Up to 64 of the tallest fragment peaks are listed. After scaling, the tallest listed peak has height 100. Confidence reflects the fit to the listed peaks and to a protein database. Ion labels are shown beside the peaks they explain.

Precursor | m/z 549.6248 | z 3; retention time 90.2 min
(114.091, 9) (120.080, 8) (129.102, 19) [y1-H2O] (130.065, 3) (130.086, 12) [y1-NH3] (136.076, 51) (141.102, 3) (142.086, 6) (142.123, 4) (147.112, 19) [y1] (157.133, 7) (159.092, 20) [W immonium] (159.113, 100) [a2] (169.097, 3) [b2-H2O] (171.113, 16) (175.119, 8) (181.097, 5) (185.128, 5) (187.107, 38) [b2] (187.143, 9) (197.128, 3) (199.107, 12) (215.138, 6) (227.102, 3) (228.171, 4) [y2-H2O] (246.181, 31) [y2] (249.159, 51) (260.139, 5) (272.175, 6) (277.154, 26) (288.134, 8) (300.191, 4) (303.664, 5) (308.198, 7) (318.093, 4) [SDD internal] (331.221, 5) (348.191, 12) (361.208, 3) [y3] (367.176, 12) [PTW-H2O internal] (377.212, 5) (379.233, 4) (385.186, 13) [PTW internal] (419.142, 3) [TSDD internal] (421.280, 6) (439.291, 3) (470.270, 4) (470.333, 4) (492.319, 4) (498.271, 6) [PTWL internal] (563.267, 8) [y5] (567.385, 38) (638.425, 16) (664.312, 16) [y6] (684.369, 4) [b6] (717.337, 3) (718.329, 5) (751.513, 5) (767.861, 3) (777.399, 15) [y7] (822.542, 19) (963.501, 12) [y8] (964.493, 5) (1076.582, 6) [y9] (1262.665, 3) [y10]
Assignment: SVPTWLK[+58.0055]LTSDDVK (confidence 75%)

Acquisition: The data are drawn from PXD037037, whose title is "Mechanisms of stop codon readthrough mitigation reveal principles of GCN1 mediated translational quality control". Organisms in this study: Caenorhabditis elegans and Homo sapiens. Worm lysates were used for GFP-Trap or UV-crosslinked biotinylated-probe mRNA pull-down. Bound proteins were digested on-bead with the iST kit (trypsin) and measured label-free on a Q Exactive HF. The digesting enzyme was trypsin. Fragmentation by HCD; spectra measured on Q Exactive HF.